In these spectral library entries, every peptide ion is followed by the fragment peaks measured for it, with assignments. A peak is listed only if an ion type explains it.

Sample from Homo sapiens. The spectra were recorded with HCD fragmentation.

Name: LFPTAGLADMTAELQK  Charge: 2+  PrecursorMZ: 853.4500
120.081	2	F immonium
147.113	1	y_1
233.165	5	a_2
261.161	3	b_2
512.289	2	b_5-H2O
517.295	2	y_4
530.304	3	b_5
689.385	2	y_6
714.365	6	y_14-H2O 2+
723.370	100	y_14 2+
796.909	6	y_15 2+
820.424	2	y_7
844.446	2	parent-H2O 2+
935.454	3	y_8
1006.500	10	y_9
1119.575	3	y_10
1176.598	13	y_11
1247.637	2	y_12
1348.696	2	y_13
1445.748	5	y_14
Reliability: 99%